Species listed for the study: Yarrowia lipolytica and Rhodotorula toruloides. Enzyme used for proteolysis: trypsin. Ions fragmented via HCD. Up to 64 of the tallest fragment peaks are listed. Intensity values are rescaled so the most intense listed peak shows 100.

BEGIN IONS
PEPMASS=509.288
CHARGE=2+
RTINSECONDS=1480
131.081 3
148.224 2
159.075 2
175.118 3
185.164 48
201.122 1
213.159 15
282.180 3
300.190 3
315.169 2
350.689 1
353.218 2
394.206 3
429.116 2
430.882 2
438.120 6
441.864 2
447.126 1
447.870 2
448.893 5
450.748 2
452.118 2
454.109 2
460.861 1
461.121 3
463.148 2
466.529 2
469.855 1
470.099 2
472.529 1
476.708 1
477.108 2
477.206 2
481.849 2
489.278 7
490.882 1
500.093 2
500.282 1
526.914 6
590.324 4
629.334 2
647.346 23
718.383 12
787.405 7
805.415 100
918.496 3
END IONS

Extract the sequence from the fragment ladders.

The precursor at m/z 509.288, charge 2+, has a neutral mass of 1016.561 Da.

The y series goes from the C-terminus, and its starting value is water plus a proton (19.018):
y1 175.118: +156.100 = R
y? 489.278: +314.160 = a mass that would fit K + W
y? 590.324: +101.046 = T
y? 647.346: +57.022 = G
y? 718.383: +71.037 = A
y? 805.415: +87.032 = S
y? 918.496: +113.081 = L/I
Whole peptide (MH+) minus the last y ion: 99.07 = V

Reading from the N-terminal end, the b series starts at a proton (1.007):
b2 213.159: +212.152 = a mass that would fit L/I + V
b3 300.190: +87.031 = S

Sequence with mass gaps: VLSAGT[314.160]R. L stands for leucine or isoleucine, which have the same mass.

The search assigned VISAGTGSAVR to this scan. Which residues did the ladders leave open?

Gap 314.160 -> GSAV (314.159)
The whole peptide comes to 1016.561 Da, against 1016.561 measured.

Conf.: 99%
Identified fragments: [(175.118, "y1"), (489.278, "y5"), (590.324, "y6"), (647.346, "y7"), (718.383, "y8"), (805.415, "y9"), (918.496, "y10"), (213.159, "b2"), (300.190, "b3"), (629.334, "y7-H2O"), (315.169, "y7-H2O²⁺"), (350.689, "y8-H2O²⁺"), (787.405, "y9-H2O"), (394.206, "y9-H2O²⁺"), (450.748, "y10-H2O²⁺"), (282.180, "b3-H2O"), (353.218, "b4-H2O"), (185.164, "a2"), (500.282, "parent-H2O²⁺"), (131.081, "internal SA-CO"), (159.075, "internal SA"), (201.122, "internal IS")]